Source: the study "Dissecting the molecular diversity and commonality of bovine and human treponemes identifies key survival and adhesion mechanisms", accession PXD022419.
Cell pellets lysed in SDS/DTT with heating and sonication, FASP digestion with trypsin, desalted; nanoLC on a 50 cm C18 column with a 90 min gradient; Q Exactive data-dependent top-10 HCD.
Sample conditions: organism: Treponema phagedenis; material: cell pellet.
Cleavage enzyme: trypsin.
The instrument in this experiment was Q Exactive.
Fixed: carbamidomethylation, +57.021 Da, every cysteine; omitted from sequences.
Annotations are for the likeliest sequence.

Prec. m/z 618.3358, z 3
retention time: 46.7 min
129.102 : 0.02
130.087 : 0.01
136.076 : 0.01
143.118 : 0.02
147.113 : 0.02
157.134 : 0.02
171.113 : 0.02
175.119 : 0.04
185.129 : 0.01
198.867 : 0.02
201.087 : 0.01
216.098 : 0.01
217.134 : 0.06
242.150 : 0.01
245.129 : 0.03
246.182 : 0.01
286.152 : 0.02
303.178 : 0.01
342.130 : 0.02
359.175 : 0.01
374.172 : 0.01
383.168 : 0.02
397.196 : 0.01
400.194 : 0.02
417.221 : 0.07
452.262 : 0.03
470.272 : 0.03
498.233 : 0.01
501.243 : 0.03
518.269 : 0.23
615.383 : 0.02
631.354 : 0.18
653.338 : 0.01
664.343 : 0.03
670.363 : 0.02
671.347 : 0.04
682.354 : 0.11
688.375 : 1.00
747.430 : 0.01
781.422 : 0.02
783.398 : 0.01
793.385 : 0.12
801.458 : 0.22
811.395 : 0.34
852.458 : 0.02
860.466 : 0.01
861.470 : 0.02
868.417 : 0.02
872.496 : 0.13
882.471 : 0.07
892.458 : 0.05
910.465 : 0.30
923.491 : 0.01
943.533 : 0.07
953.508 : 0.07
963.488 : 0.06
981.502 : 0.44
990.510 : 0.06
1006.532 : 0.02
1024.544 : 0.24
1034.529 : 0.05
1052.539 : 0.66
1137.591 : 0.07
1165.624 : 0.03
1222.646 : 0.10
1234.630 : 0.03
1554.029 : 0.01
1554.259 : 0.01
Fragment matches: 175.12 -> y1 | 303.18 -> y2 | 417.22 -> y3 | 518.27 -> y4 | 631.35 -> y5 | 688.38 -> y6 | 801.46 -> y7 | 872.50 -> y8 | 943.53 -> y9 | 201.09 -> b2 | 470.27 -> b4 | 682.35 -> b6 | 811.40 -> b7 | 910.47 -> b8 | 981.50 -> b9 | 1052.54 -> b10 | 1165.62 -> b11 | 1222.65 -> b12 | 286.15 -> y2-NH3 | 400.19 -> y3-NH3 | 501.24 -> y4-NH3 | 670.36 -> y6-H2O | 671.35 -> y6-NH3 | 452.26 -> b4-H2O | 664.34 -> b6-H2O | 793.39 -> b7-H2O | 397.20 -> b7-H2O++ | 892.46 -> b8-H2O | 963.49 -> b9-H2O | 1034.53 -> b10-H2O | 783.40 -> a7 | 882.47 -> a8 | 953.51 -> a9 | 1024.54 -> a10 | 143.12 -> VA-CO internal | 157.13 -> AI-CO internal | 171.11 -> VA internal | 185.13 -> AI internal | 216.10 -> TN internal | 242.15 -> VAA internal | 342.13 -> PDE internal | 498.23 -> RPDE internal
Candidate sequences: {"EAIRPDEVAAIGITNQR": 0.99}
Modified residues: none; Formula: C78H133N25O27; Theoretical neutral mass: 1851.9803 Da; Precursor error: +2.9 ppm; Matched intensity: 90%; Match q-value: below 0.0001; Protein match: Glycerol kinase (glpK, A0A0B7GW15); Neutral mass: 1851.986 Da; Order not shown by the fragments: E1-A2, I3-R4, P5-D6